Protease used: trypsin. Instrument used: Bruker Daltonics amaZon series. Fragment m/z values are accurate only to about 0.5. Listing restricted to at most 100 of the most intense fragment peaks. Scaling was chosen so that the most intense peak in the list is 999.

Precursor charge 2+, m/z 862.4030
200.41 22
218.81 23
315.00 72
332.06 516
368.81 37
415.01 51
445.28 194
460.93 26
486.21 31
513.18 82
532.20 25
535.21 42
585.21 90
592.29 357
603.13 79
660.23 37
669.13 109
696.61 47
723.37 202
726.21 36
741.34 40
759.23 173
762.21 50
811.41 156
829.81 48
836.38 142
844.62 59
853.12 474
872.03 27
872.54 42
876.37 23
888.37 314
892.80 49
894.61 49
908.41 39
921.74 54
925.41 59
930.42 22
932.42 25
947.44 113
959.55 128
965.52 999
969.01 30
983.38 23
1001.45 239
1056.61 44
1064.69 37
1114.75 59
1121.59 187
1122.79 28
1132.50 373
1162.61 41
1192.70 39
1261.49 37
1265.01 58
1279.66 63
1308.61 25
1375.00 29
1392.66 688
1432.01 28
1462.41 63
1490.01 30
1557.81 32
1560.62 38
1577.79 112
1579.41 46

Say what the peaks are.
332.06	b3 or y3
445.28	y4
532.20	b5
585.21	b6-H2O
592.29	y5
603.13	b6
660.23	b7
723.37	y6
741.34	b8-H2O
759.23	b8
836.38	y7
853.12	prec-H2O++
888.37	b9
947.44	y8-H2O
965.52	y8
983.38	b10-H2O
1001.45	b10
1064.69	y9
1121.59	y10
1122.79	y10 isotope
1132.50	b11
1192.70	y11
1261.49	b12-H2O
1279.66	b12
1392.66	y13
1560.62	b15-NH3
1577.79	b15 or y15-NH3

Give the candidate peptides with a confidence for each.
EAMEAAGVELMFLNAK
Assignment confidence: almost certain

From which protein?
Pal: predicted phenylalanine ammonia-lyase (pal, K0N7R8), residues 179 to 194.

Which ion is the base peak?
m/z 965.52, ion y8, the last 8 residues (ELMFLNAK), charge 1+.

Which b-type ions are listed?
b5, b6, b7, b8, b9, b10, b11 and b12.

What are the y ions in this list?
y4, y5, y6, y7, y8, y9, y10, y11 and y13.